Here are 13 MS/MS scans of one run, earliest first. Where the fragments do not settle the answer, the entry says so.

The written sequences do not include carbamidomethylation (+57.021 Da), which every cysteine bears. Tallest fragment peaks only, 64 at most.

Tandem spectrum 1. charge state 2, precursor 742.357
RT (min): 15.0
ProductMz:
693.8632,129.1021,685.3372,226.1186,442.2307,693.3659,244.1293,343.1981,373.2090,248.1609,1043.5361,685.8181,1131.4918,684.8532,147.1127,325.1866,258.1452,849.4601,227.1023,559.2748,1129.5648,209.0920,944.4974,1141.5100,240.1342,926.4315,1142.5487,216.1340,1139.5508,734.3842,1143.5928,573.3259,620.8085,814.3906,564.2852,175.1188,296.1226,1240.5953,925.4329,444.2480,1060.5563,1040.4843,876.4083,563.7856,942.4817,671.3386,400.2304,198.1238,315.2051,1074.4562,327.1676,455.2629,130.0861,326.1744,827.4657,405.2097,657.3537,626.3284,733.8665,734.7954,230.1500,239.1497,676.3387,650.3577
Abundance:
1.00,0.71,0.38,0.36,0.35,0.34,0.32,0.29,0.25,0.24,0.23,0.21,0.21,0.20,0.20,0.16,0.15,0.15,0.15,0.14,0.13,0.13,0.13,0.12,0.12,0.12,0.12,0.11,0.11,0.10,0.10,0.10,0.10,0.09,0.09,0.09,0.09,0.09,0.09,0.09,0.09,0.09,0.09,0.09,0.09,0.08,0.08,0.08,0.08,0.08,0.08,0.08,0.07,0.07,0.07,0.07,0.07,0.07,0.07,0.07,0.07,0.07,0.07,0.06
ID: DKVTDGISKS[+79.9663]PEK (95%)
Modifications: phosphorylation on S10; Calculated monoisotopic mass: 1482.6967 Da; Intensity explained: 51%; From protein: Microtubule-associated protein 2 (Map2, P20357)
Annotation: 129.1021 y1-H2O; 130.0861 y1-NH3; 147.1127 y1; 216.1340 a2; 226.1186 b2-H2O; 227.1023 b2-NH3; 244.1293 b2; 258.1452 y2-H2O; 315.2051 a3; 325.1866 b3-H2O; 326.1744 b3-NH3; 343.1981 b3; 373.2090 y3; 442.2307 y4-H3PO4; 444.2480 b4; 559.2748 b5; 657.3537 y6-H3PO4; 676.3387 y12-NH3(2+); 684.8532 y12(2+); 693.3659 prec-H3PO4(2+); 827.4657 y8-H3PO4; 925.4329 y8; 942.4817 y9-H3PO4; 944.4974 b9; 1040.4843 y9; 1043.5361 y10-H3PO4; 1141.5100 y10; 1240.5953 y11

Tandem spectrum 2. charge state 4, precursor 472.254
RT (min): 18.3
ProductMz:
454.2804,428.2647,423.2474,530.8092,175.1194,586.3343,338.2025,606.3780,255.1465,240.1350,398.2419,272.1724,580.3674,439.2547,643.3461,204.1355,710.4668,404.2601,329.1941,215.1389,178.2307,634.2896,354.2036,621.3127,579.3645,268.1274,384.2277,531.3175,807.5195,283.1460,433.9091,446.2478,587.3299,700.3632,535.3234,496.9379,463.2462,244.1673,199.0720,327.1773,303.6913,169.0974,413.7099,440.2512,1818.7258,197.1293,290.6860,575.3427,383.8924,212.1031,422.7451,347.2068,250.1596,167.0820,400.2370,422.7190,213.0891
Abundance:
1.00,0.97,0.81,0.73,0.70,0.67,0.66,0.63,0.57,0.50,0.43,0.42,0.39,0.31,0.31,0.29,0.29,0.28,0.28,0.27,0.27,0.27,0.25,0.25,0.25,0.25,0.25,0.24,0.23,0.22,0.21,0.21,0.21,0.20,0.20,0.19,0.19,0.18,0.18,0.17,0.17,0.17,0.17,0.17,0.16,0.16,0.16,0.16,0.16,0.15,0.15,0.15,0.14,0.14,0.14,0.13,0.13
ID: RTS[+79.9663]PSKPSSAPALKPGPK (65%); or RT[+79.9663]SPSKPSSAPALKPGPK (15%); or RTSPS[+79.9663]KPSSAPALKPGPK (5%)
The doubt is over which residue is modified.
From protein: Microtubule-associated protein 4 (Map4, P27546)
Annotation for the leading candidate: 244.1673 y2; 327.1773 b3-H3PO4; 383.8924 y12(3+); 398.2419 y4; 404.2601 y8(2+); 575.3427 y12(2+); 710.4668 y7; 807.5195 y8

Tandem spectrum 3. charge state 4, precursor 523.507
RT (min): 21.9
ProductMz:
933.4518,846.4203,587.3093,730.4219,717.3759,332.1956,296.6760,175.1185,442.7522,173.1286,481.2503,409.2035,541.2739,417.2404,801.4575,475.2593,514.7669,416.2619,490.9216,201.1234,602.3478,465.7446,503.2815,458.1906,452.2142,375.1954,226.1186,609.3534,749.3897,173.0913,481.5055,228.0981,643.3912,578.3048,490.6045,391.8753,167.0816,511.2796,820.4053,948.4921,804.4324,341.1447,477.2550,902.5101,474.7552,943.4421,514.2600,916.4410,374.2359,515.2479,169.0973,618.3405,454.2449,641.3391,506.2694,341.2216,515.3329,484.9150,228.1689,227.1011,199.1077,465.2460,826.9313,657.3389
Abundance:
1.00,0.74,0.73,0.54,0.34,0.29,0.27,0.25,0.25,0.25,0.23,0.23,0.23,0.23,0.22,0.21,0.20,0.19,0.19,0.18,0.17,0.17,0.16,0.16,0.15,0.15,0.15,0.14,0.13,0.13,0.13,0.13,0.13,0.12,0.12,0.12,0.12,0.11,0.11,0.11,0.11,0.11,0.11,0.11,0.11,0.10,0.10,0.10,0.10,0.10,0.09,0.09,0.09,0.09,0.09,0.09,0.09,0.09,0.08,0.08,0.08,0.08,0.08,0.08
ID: APTAALS[+79.9663]PEPQDSKEDVKK (85%)
Modifications: phosphorylation on S7; Calculated monoisotopic mass: 2089.9933 Da; Intensity explained: 16%
Annotation: 169.0973 b2; 391.8753 y10(3+); 417.2404 y7(2+); 465.7446 y8-H2O(2+); 474.7552 y8(2+); 578.3048 y10-H2O(2+); 587.3093 y10(2+); 618.3405 y5; 826.9313 y15-H3PO4(2+); 948.4921 y8

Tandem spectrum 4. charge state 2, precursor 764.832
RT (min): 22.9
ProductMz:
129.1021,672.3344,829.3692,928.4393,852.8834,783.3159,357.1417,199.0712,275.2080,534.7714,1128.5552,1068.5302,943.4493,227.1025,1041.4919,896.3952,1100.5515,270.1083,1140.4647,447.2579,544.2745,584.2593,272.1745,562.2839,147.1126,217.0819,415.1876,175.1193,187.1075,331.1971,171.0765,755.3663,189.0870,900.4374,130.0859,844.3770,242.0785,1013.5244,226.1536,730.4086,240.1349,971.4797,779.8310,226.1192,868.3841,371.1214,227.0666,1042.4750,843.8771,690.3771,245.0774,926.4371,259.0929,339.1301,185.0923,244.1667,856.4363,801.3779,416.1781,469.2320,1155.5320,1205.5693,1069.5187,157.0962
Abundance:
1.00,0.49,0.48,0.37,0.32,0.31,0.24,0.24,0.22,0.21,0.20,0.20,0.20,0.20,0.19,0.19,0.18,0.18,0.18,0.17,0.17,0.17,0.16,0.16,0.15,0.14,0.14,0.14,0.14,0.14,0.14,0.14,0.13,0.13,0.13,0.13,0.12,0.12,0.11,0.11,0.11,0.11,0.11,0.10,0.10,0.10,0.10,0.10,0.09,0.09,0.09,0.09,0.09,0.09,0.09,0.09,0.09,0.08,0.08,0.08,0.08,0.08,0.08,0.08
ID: DTASLSTT[+79.9663]PSESPR (70%); or DTASLS[+79.9663]TTPSESPR (15%)
The doubt is over which residue is modified.
From protein: Gephyrin (Gphn, Q8BUV3)
Annotation for the leading candidate: 175.1193 y1; 189.0870 a2; 199.0712 b2-H2O; 217.0819 b2; 270.1083 b3-H2O; 272.1745 y2; 357.1417 b4-H2O; 672.3344 y6; 755.3663 y7-H3PO4; 943.4493 b10-H3PO4

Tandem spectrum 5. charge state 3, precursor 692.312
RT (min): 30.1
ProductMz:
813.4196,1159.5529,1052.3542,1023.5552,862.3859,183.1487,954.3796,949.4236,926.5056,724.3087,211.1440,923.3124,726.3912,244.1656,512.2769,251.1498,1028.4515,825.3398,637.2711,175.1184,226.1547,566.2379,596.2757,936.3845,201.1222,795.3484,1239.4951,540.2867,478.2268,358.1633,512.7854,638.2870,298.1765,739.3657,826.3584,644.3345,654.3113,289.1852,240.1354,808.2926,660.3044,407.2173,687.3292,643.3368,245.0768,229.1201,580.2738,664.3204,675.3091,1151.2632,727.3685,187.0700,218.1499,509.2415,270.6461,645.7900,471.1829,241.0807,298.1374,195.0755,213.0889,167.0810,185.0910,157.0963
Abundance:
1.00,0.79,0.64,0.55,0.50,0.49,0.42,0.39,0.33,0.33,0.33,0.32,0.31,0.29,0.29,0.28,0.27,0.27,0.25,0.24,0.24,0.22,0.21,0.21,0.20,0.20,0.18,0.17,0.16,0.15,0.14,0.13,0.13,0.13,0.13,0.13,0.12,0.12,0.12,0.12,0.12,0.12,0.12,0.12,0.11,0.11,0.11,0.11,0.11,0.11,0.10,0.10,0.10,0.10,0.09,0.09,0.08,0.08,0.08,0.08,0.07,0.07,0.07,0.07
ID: HLS[+79.9663]STSDDEPLSSVNHAAK (40%); or HLSS[+79.9663]TSDDEPLSSVNHAAK (30%); or HLSSTS[+79.9663]DDEPLSSVNHAAK (15%); or HLSST[+79.9663]SDDEPLSSVNHAAK (10%)
The doubt is over which residue is modified.
From protein: Cap-specific mRNA (nucleoside-2'-O-)-methyltransferase 1 (Cmtr1, Q9DBC3)
Annotation for the leading candidate: 201.1222 y2-NH3; 218.1499 y2; 251.1498 b2; 270.6461 y5(2+); 289.1852 y3; 298.1765 int(PLS); 407.2173 y8(2+); 512.2769 y10(2+); 540.2867 y5; 726.3912 y7; 808.2926 b7; 813.4196 y8; 825.3398 b15(2+); 923.3124 b8; 926.5056 y9; 954.3796 b9-H3PO4; 1023.5552 y10; 1052.3542 b9

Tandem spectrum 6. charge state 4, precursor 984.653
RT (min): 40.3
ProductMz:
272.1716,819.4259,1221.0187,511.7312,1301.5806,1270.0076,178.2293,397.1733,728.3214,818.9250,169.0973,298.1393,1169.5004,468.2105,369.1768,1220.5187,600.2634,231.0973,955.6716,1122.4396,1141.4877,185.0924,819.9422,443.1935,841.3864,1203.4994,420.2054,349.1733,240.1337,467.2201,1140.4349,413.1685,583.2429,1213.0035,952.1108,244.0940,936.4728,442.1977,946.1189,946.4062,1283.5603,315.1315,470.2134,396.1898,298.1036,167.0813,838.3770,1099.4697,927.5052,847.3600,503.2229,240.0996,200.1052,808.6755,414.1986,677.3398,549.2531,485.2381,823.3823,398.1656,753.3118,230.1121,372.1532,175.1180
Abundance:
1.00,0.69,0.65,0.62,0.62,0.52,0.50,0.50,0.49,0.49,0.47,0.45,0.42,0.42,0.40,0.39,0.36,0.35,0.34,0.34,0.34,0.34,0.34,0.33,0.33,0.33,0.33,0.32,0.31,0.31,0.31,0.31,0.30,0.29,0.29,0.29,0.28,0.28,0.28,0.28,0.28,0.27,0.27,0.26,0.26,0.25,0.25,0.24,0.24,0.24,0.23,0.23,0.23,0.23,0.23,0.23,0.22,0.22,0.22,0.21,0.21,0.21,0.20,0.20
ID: QADVADQQTTELPAENGETENQS[+79.9663]PAS[+79.9663]EEEKEAKSD (55%); or QADVADQQT[+79.9663]TELPAENGETENQSPAS[+79.9663]EEEKEAKSD (10%); or QADVADQQTTELPAENGET[+79.9663]ENQSPAS[+79.9663]EEEKEAKSD (10%)
The doubt is over which residue is modified.
Annotation for the leading candidate: 200.1052 b2; 298.1036 b3-NH3; 298.1393 int(PAE); 315.1315 b3; 349.1733 y3; 372.1532 int(DQQ); 396.1898 b4-H2O; 397.1733 b4-NH3; 414.1986 b4; 420.2054 y4; 467.2201 b5-H2O; 468.2105 y8(2+); 485.2381 b5; 549.2531 y5; 583.2429 b6-NH3; 600.2634 b6; 677.3398 y6; 728.3214 b7; 838.3770 b8-H2O; 1169.5004 b11-H2O; 1283.5603 b12-NH3; 1301.5806 y12-H3PO4

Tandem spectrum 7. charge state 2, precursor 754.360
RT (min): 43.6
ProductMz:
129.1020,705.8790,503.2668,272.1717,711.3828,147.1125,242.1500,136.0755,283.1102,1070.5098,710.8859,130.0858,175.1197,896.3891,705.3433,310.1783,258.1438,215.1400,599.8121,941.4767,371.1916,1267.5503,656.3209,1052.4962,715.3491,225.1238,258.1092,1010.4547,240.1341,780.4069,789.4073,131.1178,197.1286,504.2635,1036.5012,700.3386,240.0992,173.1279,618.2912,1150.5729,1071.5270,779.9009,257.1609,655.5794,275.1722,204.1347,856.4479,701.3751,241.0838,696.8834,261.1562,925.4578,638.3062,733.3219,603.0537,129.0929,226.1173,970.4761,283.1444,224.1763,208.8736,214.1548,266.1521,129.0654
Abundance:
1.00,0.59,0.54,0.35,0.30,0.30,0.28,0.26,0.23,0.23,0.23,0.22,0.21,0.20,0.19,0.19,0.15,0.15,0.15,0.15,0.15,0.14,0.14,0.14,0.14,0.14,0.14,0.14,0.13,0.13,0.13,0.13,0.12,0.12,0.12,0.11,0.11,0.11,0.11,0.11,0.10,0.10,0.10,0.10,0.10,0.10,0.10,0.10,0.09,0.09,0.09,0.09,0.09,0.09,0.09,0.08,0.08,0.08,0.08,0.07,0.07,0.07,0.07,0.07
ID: LQEQIYDDPMQK (99%)
Modifications: none; Calculated monoisotopic mass: 1506.7024 Da; Intensity explained: 35%; From protein: Protein piccolo (Pclo, Q9QYX7)
Annotation: 129.1020 y1-H2O; 130.0858 y1-NH3; 136.0755 immonium Y; 147.1125 y1; 214.1548 a2; 225.1238 b2-NH3; 242.1500 b2; 257.1609 y2-H2O; 258.1438 y2-NH3; 275.1722 y2; 371.1916 b3; 503.2668 y4; 618.2912 y5; 733.3219 y6; 896.3891 y7

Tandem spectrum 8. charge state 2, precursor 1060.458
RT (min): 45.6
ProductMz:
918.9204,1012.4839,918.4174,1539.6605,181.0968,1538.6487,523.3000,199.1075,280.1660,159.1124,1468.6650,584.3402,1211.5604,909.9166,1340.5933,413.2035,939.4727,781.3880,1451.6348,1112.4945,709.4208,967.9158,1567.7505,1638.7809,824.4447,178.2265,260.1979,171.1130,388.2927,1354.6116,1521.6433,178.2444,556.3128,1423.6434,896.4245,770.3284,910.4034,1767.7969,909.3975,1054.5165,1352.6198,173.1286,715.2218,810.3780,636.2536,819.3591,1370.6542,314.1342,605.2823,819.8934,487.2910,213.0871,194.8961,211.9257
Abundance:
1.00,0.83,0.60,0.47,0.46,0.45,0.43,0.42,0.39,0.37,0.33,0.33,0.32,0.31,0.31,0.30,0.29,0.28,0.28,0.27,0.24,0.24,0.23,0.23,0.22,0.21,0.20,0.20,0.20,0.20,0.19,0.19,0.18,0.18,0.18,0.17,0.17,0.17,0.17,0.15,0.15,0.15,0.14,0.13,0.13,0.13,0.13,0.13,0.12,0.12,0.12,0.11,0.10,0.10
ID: SVPTVDS[+79.9663]GNEDDDSSFKIK (98%)
Modifications: phosphorylation on S7; Calculated monoisotopic mass: 2118.8994 Da; Intensity explained: 35%; From protein: Eukaryotic translation initiation factor 5B (Eif5b, Q05D44)
Annotation: 159.1124 a2; 260.1979 y2; 388.2927 y3; 413.2035 int(PTVD); 709.4208 y6; 819.3591 y15-H3PO4(2+); 824.4447 y7; 918.4174 y17-H3PO4(2+); 918.9204 y17-H3PO4(2+) iso1; 939.4727 y8; 1054.5165 y9; 1354.6116 y12; 1423.6434 y13-H3PO4; 1538.6487 y14-H3PO4; 1539.6605 y14-H3PO4 iso1

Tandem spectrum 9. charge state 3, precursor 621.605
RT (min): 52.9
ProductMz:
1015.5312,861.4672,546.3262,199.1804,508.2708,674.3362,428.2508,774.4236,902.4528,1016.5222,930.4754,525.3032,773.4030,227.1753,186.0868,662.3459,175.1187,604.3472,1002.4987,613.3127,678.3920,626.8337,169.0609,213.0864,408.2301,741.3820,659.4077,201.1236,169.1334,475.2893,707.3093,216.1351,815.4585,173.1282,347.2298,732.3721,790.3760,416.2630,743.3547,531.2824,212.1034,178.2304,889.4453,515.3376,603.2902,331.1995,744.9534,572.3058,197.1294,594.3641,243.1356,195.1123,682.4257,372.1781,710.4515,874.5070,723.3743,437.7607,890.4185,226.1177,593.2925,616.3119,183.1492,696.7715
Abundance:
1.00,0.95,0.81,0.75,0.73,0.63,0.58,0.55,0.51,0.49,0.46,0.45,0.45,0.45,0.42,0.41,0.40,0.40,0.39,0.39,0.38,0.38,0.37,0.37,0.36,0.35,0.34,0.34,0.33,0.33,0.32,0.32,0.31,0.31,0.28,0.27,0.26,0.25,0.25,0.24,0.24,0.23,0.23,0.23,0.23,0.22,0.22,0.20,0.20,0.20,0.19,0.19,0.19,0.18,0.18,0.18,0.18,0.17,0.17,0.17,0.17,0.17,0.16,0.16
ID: GQGTAS[+79.9663]PGS[+79.9663]VSDLAQTVK (70%); or GQGT[+79.9663]AS[+79.9663]PGSVSDLAQTVK (10%)
The doubt is over which residue is modified.
From protein: Adenylate cyclase type 9 (Adcy9, P51830)
Annotation for the leading candidate: 169.0609 b2-NH3; 186.0868 b2; 347.2298 y3; 475.2893 y4; 546.3262 y5; 659.4077 y6; 774.4236 y7; 790.3760 y16-H3PO4(2+); 861.4672 y8
Further peaks fit a co-eluting peptide: LILEVHQFSR, 2+, precursor 621.36. Ions: 175.1187 y1; 227.1753 b2; 674.3362 y5; 773.4030 y6; 902.4528 y7; 1015.5312 y8

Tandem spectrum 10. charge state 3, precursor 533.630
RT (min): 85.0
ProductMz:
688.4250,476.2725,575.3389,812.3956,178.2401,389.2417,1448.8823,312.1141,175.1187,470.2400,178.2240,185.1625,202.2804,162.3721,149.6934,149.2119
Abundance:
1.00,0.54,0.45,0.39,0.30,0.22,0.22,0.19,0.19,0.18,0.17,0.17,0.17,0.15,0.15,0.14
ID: LNQNLNDVLVSLEK (90%)
Modifications: none; Calculated monoisotopic mass: 1597.8675 Da; Intensity explained: 60%; From protein: Myc box-dependent-interacting protein 1 (Bin1, O08539)
Annotation: 389.2417 y3; 470.2400 b4; 476.2725 y4; 575.3389 y5; 688.4250 y6; 812.3956 b7

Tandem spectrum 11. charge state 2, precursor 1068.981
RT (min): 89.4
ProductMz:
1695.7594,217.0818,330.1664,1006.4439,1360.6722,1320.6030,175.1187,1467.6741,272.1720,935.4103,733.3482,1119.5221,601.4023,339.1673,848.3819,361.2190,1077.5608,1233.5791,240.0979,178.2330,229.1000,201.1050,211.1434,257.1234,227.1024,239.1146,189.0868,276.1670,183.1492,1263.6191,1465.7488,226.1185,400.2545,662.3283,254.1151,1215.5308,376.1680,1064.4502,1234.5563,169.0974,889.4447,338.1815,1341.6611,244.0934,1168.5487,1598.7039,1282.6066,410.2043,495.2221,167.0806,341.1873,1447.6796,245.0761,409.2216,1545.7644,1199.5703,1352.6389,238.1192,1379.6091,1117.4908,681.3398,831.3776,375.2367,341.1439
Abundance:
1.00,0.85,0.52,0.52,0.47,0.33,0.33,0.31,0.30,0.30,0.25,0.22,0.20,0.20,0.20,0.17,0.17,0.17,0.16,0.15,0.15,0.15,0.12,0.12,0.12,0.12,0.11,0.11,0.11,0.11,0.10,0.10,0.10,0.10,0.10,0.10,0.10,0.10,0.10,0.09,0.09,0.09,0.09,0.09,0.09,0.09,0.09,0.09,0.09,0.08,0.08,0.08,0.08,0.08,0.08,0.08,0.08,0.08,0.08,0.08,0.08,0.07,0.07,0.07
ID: [-17.0265]-QSLNS[+79.9663]PSPGETEMDLLVTR (70%); or [-17.0265]-QSLNSPS[+79.9663]PGETEMDLLVTR (20%)
The doubt is over which residue is modified.
Annotation for the leading candidate: 175.1187 y1; 276.1670 y2; 375.2367 y3; 495.2221 b5-H3PO4; 601.4023 y5; 1077.5608 y9; 1263.6191 y11; 1360.6722 y12

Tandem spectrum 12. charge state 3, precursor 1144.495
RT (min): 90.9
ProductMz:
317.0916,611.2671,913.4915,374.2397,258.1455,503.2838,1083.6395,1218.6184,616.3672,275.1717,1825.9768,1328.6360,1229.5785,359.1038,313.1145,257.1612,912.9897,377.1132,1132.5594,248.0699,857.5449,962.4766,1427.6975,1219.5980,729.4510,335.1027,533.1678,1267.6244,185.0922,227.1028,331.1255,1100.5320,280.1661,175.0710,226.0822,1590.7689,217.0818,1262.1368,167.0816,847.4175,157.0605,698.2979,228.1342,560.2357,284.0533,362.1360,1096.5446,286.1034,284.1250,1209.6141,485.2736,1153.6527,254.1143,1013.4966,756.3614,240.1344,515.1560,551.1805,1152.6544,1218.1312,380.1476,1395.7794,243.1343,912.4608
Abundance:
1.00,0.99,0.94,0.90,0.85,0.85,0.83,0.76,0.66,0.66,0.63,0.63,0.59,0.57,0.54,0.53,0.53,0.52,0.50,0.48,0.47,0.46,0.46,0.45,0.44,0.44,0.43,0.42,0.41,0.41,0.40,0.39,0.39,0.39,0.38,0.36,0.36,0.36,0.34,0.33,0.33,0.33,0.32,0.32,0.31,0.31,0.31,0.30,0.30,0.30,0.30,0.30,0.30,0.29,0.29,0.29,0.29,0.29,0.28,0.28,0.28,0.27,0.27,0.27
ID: SSCSEYSPSIES[+79.9663]DPEGFEIS[+79.9663]PEKIIEVQK (70%); or SSCSEYS[+79.9663]PSIESDPEGFEIS[+79.9663]PEKIIEVQK (10%)
The doubt is over which residue is modified.
From protein: Protein piccolo (Pclo, Q9QYX7)
Annotation for the leading candidate: 157.0605 b2-H2O; 175.0710 b2; 257.1612 y2-H2O; 258.1455 y2-NH3; 275.1717 y2; 284.1250 int(PEG); 317.0916 b3-H2O; 335.1027 b3; 359.1038 int(CSE-H2O); 362.1360 int(SEY-H2O); 374.2397 y3; 377.1132 int(CSE); 380.1476 int(SEY); 485.2736 y4-H2O; 503.2838 y4; 533.1678 b5-H2O; 551.1805 b5; 560.2357 int(PEGFE); 616.3672 y5; 729.4510 y6; 857.5449 y7; 912.9897 y16-H3PO4(2+); 913.4915 y16-H3PO4(2+) iso1; 1083.6395 y9; 1152.6544 y10-H3PO4; 1153.6527 y10-H3PO4 iso1

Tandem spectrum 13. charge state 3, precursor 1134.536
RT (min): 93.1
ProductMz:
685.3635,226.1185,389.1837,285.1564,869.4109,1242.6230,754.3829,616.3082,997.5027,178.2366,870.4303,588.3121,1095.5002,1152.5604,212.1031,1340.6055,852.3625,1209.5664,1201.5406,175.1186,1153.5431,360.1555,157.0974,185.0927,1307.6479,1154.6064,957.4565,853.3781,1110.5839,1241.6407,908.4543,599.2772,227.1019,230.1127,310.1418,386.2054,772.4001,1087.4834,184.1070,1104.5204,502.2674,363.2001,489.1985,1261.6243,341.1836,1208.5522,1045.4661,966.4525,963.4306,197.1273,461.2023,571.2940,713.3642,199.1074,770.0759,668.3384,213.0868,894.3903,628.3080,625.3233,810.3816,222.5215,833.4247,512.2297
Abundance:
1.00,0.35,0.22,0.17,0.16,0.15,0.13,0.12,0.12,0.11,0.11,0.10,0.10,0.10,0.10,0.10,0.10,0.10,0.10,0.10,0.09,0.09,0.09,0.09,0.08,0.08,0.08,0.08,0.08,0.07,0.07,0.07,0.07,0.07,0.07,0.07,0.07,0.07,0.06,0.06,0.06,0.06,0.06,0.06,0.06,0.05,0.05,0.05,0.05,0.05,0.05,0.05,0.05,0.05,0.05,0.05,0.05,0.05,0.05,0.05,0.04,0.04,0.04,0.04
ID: GVQTPQYLNPFDEPETFVMIKDS[+79.9663]PPQSTR (90%)
Modifications: phosphorylation on S23; Calculated monoisotopic mass: 3400.5687 Da; Intensity explained: 59%; From protein: EH domain-binding protein 1 (Ehbp1, Q69ZW3)
Annotation: 157.0974 b2; 175.1186 y1; 184.1070 int(NP-CO); 199.1074 int(TP); 212.1031 int(NP); 226.1185 int(PQ); 227.1019 int(EP); 230.1127 int(QT); 285.1564 b3; 360.1555 int(PFD); 363.2001 y3; 386.2054 b4; 389.1837 int(PQY); 489.1985 int(PFDE); 502.2674 int(PQYL); 588.3121 y5; 616.3082 int(PQYLN); 668.3384 y6-NH3; 685.3635 y6; 713.3642 int(PQYLNP); 754.3829 y7-H3PO4; 852.3625 y7; 869.4109 y8-H3PO4; 870.4303 b8-NH3; 997.5027 y9-H3PO4; 1110.5839 y10-H3PO4; 1241.6407 y11-H3PO4

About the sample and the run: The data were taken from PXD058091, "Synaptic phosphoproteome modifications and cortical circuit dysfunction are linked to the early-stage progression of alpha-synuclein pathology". Material from Mus musculus was analysed. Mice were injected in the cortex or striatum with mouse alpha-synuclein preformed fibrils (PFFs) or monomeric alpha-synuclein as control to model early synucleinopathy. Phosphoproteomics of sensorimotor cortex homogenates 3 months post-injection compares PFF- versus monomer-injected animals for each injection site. Recorded for this sample: strain: C57; material: sensorimotor cortex homogenate; treatment: monomeric alpha-synuclein (control); time: 3 months post-injection; extract: phosphopeptide enrichment (PolyMAC). Proteolysis: trypsin. The instrument was Orbitrap Fusion Lumos, and the fragmentation method was HCD.